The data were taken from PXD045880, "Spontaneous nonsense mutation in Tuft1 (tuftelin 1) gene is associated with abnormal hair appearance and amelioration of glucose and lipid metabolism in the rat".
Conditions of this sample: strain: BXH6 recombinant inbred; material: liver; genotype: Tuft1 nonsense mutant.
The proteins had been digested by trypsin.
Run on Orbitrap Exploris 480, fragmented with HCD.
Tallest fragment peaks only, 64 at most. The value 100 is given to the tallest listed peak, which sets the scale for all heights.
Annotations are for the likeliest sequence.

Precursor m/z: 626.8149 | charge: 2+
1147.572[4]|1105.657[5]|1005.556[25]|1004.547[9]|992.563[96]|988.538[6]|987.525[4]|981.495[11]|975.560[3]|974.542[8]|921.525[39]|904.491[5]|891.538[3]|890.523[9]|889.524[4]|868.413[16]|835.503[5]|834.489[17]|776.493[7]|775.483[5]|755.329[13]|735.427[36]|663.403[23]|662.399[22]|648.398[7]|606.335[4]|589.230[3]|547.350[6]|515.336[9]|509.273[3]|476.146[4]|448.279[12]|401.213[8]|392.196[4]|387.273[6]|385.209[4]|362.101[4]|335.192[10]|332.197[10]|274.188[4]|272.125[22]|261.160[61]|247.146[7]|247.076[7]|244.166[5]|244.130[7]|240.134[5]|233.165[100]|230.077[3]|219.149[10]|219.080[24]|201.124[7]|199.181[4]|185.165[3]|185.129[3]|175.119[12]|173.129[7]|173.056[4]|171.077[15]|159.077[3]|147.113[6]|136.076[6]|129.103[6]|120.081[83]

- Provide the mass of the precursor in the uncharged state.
  1251.615 Da, from (m/z − 1.00728) × 2.

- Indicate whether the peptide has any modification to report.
  The answer is yes: methylthio (MMTS) blocking on C6.

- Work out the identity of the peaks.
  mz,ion
261.160,y2
272.125,b3
868.413,y7
755.329,y6
981.495,y8
244.130,a3
147.113,y1
129.103,y1-18
392.196,y3
173.056,b2
606.335,y5
385.209,b4

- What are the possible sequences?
  DGVILC[+45.9877]TLMNK (0.90)
Further peaks fit a co-eluting peptide: DMDNLFQLVR [z=2] - y1 175.119, b2 247.076, y2 274.188, b3 362.101, y3 387.273, b4 476.146, b5 589.230, y5 662.399, y6 775.483, y7 889.524